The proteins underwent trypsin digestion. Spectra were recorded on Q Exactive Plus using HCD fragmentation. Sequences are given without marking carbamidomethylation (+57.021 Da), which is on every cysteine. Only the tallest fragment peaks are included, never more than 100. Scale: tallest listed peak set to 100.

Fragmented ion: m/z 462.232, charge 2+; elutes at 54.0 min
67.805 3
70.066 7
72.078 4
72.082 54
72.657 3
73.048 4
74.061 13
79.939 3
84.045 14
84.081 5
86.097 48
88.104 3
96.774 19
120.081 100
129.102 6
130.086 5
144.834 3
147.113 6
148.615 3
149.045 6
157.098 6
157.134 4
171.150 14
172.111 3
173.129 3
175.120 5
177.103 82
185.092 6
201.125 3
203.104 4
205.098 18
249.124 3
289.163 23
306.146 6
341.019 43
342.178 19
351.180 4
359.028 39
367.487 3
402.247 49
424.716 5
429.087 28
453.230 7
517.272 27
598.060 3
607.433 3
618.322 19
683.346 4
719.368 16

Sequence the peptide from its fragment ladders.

Precursor m/z 462.232, charge 2+, neutral mass 922.449 Da.

Beginning at water plus a proton (19.018), read the y ions from the C-terminus:
y1 175.120: +156.102 = R
y? 289.163: +114.043 = tentatively N, or G + G
y? 402.247: +113.084 = L/I
y? 517.272: +115.025 = D
y? 618.322: +101.050 = T
y? 719.368: +101.046 = T
Intact peptide (MH+) less the final y ion: 204.09 = a gap that could be F + G

b ladder, read from the N-terminal end, beginning with a proton (1.007):
b2 205.098: +204.091 = a gap that could be F + G
b3 306.146: +101.048 = T

So far the sequence reads [204.091 Da]TTDL[114.043 Da]R, with masses in place of the unread parts. Mass does not tell L from I, so L stands for either.

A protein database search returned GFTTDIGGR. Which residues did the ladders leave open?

204.091 Da is GF, whose residues add up to 204.090.
114.043 Da is GG, whose residues add up to 114.043.
The peptide's calculated mass is 922.451 Da.

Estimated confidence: 0.99
Interpreted peaks: 120.081 imm. F, 177.103 a2, 402.247 y4, 86.097 imm. L/I, 517.272 y5, 289.163 y3, 618.322 y6, 205.098 b2, 719.368 y7, 74.061 imm. T, 453.230 precursor-H2O^2, 306.146 b3, 185.092 int(TT-H2O), 424.716 y8-H2O^2, 175.120 y1, 203.104 int(TT), 351.180 y7-H2O^2, 249.124 int(FT)